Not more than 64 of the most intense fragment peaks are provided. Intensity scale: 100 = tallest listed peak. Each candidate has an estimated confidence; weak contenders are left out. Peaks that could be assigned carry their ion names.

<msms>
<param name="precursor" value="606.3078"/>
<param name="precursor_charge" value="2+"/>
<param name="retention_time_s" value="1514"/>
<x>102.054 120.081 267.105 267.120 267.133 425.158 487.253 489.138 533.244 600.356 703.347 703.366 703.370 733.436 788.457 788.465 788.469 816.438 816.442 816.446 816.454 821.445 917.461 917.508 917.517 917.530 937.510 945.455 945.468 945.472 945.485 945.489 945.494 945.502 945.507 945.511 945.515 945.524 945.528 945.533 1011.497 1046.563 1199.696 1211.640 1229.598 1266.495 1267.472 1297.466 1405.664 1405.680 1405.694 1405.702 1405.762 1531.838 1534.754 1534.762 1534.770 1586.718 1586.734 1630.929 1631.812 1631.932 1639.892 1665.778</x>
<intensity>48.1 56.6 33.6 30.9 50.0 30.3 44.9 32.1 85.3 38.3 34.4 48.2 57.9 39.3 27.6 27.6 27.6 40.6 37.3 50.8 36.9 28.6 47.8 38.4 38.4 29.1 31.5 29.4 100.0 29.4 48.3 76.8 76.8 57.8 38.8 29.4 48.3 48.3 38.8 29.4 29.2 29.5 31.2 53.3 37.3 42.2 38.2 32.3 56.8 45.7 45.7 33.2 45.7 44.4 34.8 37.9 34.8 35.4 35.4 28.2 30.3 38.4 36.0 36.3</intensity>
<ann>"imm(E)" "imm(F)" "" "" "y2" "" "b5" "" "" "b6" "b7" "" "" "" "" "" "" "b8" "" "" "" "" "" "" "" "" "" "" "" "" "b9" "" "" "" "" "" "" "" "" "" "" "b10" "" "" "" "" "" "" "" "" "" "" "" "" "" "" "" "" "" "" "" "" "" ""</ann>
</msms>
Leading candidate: RTAGTICLETF
Posterior probability: 90%
Not ruled out: -
Molecular formula: C52H86N14O17S
Monoisotopic mass: 1210.6016 Da
Mass error: -0.5 ppm
Intensity explained: 15%
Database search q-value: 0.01

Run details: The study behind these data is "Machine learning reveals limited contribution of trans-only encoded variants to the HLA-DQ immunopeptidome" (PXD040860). The material is from Homo sapiens. The sample: run type: fraction series; strain: IHW09063; material: HLA-homozygous B lymphoblastoid cells; medium: RPMI with 15% fetal bovine serum and sodium pyruvate; extract: HLA-DQ-bound peptides (SPVL3 antibody affinity eluate); fraction: RP-HPLC fraction 22. These are peptides measured without any protease digest. Data were collected on TripleTOF 5600.